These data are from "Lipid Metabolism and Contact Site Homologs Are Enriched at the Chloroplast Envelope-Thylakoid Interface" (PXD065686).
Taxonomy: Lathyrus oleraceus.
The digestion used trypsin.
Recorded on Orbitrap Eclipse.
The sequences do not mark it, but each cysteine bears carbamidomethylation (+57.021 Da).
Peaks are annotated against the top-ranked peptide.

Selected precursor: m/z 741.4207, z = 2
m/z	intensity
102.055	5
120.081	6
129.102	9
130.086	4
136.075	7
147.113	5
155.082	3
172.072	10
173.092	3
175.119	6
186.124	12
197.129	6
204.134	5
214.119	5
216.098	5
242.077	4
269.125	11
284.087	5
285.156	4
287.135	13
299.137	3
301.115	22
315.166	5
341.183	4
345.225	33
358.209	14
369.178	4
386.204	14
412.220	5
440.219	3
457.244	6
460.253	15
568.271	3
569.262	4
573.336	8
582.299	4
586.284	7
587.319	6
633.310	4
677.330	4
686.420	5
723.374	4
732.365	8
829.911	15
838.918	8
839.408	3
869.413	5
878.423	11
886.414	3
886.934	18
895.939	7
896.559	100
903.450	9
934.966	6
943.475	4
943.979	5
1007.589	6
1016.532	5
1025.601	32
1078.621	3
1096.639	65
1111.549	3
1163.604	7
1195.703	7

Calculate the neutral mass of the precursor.
Neutral mass: 1480.827 Da; formula: (m/z − 1.00728) × 2.

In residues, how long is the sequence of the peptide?
Residues: 14.

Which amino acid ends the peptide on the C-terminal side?
Arginine, written R.

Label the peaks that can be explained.
y1 175.119; y3 345.225; y4 460.253; y5 573.336; y6 686.420; y8 896.559; y9 1025.601; y10 1096.639; y11 1195.703; b2 173.092; b3 287.135; b4 386.204; b5 457.244; b6 586.284; y9-H2O 1007.589; y10-H2O 1078.621; b2-H2O 155.082; b3-H2O 269.125; b4-NH3 369.178; b5-NH3 440.219; b6-H2O 568.271; b6-NH3 569.262; a4 358.209; internal NV-CO 186.124; internal NV 214.119; internal TN 216.098; internal NVA 285.156; internal TNV 315.166; imm. E 102.055

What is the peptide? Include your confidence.
1. ATNVAEPLLLN[Deamidated]AVR, probability 0.99

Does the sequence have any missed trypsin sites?
None were missed.

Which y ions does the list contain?
y1, y3, y4, y5, y6, y8, y9, y10 and y11.

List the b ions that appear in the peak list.
b2, b3, b4, b5 and b6.

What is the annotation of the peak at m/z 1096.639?
m/z: 1096.639 | Ion: y10 | Description: the last 10 residues (AEPLLLNAVR), charge 1+